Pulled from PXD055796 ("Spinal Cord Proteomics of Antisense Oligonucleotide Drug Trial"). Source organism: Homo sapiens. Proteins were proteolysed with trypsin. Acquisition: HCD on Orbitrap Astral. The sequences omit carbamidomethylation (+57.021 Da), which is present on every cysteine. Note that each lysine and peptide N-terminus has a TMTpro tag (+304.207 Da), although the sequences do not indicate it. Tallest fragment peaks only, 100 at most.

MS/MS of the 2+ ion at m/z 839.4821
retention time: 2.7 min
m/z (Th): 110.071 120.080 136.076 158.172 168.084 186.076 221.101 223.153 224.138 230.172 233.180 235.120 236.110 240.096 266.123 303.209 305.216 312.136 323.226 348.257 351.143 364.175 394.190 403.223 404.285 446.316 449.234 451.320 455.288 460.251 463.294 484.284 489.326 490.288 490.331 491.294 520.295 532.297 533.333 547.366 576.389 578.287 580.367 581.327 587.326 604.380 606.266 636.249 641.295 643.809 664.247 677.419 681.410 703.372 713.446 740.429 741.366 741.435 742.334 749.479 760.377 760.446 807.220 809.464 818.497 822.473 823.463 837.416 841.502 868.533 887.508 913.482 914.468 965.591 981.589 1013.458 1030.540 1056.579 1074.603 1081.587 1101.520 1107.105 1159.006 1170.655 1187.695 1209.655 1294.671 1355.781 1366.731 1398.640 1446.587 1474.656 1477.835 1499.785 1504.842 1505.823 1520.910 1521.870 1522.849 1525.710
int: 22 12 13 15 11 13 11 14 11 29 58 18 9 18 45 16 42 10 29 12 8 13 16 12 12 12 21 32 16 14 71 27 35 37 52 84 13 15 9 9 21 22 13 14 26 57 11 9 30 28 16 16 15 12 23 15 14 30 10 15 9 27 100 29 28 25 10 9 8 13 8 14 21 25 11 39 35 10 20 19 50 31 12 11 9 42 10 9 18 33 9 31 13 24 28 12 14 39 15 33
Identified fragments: y1 at 451.320, y2 at 580.367, y3 at 681.410, y4 at 809.464, y6 at 1074.603, b1 at 491.294, b2 at 604.380, b3 at 741.435, y6-18 at 1056.579, y7-17 at 1170.655, b6-17 at 1081.587, a1 at 463.294, a2 at 576.389, a3 at 713.446, immonium H at 110.071, tag ion at 305.216
Call: WLHQQTEK - 99%
Molecular formula: C64[13C]14H122N16[15N]4O20
Mass error: +0.1 ppm
Explained intensity: 22%
Bond coverage: 7 of 7
From protein: UDP-glucose:glycoprotein glucosyltransferase 1 (UGGT1, Q9NYU2)
Species: Homo sapiens
Order not shown by the fragments: none